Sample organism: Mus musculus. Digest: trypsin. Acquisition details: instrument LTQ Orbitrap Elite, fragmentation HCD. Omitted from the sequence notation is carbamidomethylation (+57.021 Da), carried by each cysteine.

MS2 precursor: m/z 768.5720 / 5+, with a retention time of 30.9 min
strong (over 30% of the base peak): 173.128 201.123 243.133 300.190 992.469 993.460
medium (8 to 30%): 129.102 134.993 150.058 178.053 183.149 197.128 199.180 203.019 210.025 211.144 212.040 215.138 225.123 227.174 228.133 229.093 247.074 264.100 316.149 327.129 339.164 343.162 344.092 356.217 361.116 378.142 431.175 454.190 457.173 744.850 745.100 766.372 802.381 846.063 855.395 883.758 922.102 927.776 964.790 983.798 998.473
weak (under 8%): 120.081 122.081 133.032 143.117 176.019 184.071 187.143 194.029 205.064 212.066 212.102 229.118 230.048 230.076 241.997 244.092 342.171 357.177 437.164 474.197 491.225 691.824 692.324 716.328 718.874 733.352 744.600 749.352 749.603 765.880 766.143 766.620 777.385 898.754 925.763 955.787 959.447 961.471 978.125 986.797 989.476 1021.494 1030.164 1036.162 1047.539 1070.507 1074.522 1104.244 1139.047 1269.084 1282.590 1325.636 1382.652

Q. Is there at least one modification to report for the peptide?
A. No, there is none to report.

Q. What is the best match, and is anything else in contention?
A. SIDDLEEKVAHAKEENLSMHQMLDQTLLELNNM [99%]

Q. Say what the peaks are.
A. 150.06 (y1) | 173.13 (a2) | 201.12 (b2) | 247.07 (y2-NH3) | 264.10 (y2) | 316.15 (b3) | 339.16 (internal-ENL-H2O) | 356.22 (internal-LLE) | 357.18 (internal-ENL) | 361.12 (y3-NH3) | 378.14 (y3) | 431.18 (b4) | 474.20 (y4-NH3) | 491.23 (y4) | 716.33 (y6-NH3) | 718.87 (b13 2+) | 733.35 (y6) | 802.38 (b21 3+) | 846.06 (b22 3+) | 883.76 (b23 3+) | 922.10 (b24 3+) | 959.45 (y16 2+) | 961.47 (b17 2+) | 964.79 (b25 3+) | 998.47 (b26 3+) | 1036.16 (b27 3+) | 1070.51 (b19 2+) | 1139.05 (b20 2+) | 1382.65 (b24 2+)